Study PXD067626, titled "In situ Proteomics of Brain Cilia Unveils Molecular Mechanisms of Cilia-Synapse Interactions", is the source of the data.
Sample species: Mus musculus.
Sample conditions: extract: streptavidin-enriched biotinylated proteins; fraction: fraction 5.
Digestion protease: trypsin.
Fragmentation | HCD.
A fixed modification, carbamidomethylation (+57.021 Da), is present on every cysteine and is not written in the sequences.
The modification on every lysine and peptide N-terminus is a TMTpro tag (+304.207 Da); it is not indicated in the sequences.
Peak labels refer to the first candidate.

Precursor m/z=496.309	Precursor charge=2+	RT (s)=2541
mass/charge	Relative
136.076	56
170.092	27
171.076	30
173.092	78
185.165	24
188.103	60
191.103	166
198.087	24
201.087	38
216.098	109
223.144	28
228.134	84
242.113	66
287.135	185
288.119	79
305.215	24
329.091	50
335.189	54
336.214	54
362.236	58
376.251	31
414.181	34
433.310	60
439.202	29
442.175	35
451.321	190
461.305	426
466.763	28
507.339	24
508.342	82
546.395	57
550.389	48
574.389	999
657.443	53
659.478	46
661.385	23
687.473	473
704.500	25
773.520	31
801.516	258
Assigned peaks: 191.103 -> y2 +TA; 362.236 -> b1 +G; 461.305 -> b2 +V; 574.389 -> b3 +I; 687.473 -> b4 +I; 801.516 -> b5 +N; 173.092 -> y2-H2O; 287.135 -> y3-H2O; 288.119 -> y3-NH3; 433.310 -> a2; 546.395 -> a3; 659.478 -> a4; 773.520 -> a5; 188.103 -> internal NT-CO; 198.087 -> internal NT-H2O; 216.098 -> internal NT; 228.134 -> internal IN; 305.215 -> cleaved tag
Best hit: GVIINTA
Posterior probability: 95%
PTMs: only the fixed ones
Chemical formula: C38[13C]7H79N9[15N]2O13
Calculated monoisotopic mass: 990.6034 Da
Explained intensity: 76%
Bonds covered: 5 of 6
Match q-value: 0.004
From protein: 3-hydroxyacyl-CoA dehydrogenase type-2 (Hsd17b10, O08756)
Position in protein: 148-154
Protein's organism: Mus musculus
Measured neutral mass: 990.603 Da
Specificity: one end was not made by the enzyme